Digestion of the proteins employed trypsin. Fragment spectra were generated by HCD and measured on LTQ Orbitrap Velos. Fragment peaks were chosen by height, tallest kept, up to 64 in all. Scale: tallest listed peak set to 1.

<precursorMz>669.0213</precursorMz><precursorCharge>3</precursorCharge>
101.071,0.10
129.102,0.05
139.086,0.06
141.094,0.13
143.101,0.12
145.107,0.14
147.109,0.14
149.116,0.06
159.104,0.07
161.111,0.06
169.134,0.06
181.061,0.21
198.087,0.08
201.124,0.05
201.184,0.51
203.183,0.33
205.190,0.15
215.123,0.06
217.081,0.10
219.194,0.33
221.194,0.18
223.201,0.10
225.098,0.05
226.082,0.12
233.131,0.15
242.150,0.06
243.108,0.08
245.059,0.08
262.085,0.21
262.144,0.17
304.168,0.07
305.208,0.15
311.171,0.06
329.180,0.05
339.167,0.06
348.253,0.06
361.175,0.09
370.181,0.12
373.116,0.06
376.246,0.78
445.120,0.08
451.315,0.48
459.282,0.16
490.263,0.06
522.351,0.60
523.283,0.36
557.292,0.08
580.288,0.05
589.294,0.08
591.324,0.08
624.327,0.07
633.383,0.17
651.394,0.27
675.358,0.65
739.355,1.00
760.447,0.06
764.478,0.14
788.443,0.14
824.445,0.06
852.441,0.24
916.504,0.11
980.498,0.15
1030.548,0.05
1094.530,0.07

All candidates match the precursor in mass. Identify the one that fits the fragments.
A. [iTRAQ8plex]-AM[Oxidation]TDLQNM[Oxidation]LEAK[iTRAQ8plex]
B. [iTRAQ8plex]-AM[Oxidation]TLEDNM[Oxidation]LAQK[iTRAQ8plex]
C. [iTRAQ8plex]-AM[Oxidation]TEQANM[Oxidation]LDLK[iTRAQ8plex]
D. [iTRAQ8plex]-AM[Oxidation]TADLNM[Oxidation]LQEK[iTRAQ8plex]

Candidate A, [iTRAQ8plex]-AM[Oxidation]TDLQNM[Oxidation]LEAK[iTRAQ8plex].

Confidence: 0.99
Interpreted peaks: 739.36 [b4] | 376.25 [b1] | 675.36 [b4-CH4SO] | 522.35 [y2] | 451.32 [y1] | 523.28 [b2] | 651.39 [y3] | 852.44 [b5] | 262.09 [internal NM[Oxidation]] | 633.38 [y3-H2O] | 459.28 [b2-CH4SO] | 305.21 [cleaved tag] | 980.50 [b6] | 788.44 [b5-CH4SO] | 764.48 [y4] | 916.50 [b6-CH4SO] | 101.07 [imm Q] | 217.08 [internal TD] | 243.11 [internal QN] | 624.33 [b3] | 1094.53 [b7] | 824.45 [a5] | 242.15 [internal LQ] | 348.25 [a1] | 1030.55 [b7-CH4SO]